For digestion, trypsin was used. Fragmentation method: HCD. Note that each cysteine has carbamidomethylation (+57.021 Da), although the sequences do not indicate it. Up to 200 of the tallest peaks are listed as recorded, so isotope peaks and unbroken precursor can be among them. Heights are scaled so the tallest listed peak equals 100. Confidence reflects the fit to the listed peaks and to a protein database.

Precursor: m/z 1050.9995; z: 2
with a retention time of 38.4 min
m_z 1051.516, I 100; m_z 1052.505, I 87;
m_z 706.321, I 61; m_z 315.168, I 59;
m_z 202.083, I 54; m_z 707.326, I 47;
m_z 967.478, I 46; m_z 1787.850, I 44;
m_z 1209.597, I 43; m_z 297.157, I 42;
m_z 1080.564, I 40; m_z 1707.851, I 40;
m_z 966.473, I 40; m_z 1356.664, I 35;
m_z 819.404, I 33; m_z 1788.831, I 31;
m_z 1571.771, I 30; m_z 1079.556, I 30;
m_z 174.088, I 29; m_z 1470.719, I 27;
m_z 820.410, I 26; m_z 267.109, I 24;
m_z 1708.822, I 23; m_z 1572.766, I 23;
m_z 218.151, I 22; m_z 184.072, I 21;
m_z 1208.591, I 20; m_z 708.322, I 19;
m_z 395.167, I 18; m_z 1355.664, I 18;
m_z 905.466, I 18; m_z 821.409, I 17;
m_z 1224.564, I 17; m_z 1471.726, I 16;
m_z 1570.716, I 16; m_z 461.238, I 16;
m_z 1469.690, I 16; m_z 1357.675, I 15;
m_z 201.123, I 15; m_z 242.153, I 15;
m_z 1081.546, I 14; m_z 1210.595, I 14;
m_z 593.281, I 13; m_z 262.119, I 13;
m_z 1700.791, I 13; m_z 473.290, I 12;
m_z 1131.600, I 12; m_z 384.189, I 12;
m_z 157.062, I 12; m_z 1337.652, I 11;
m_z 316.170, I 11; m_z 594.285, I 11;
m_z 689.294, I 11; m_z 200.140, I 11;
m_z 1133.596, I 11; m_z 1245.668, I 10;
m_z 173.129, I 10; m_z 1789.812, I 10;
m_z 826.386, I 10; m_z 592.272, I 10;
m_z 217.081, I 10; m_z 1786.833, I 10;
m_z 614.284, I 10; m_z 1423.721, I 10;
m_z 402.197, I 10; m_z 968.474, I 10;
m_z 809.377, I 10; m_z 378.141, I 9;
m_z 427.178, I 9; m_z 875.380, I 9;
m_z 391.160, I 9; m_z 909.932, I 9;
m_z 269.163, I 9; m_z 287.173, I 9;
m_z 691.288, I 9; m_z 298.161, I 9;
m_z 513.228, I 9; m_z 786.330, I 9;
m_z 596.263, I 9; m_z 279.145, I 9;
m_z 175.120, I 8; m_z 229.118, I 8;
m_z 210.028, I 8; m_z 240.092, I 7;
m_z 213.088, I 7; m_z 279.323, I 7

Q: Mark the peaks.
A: 218.151 [y2 +AK] | 461.238 [y4 +NE] | 592.272 [y5 +M] | 706.321 [y6 +N] | 819.404 [y7 +I] | 966.473 [y8 +F] | 1079.556 [y9 +L] | 1208.591 [y10 +E] | 1355.664 [y11 +F] | 1469.690 [y12 +N] | 1786.833 [y15 +SET] | 202.083 [b2 +NS] | 315.168 [b3 +I] | 402.197 [b4 +S] | 200.140 [y2-H2O] | 201.123 [y2-NH3] | 689.294 [y6-NH3] | 1337.652 [y11-H2O] | 184.072 [b2-H2O] | 297.157 [b3-H2O] | 384.189 [b4-H2O] | 513.228 [b5-H2O] | 614.284 [b6-H2O] | 875.380 [b8-H2O] | 174.088 [a2] | 287.173 [a3] | 217.081 [int(SE)] | 262.119 [int(NF)] | 391.160 [int(NFE)] | 298.161 [b3-H2O M+1] | 316.170 [b3 M+1] | 707.326 [y6 M+1] | 820.410 [y7 M+1] | 821.409 [y7 M+2] | 967.478 [y8 M+1] | 968.474 [y8 M+2] | 1080.564 [y9 M+1]

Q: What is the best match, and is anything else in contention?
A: NSISETNFELFINMNEAK
P(correct): 0.99
Competing matches: none close

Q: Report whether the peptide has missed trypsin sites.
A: None.

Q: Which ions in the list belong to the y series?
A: y2, y4, y5, y6, y7, y8, y9, y10, y11, y12 and y15.

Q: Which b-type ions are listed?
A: b2, b3 and b4.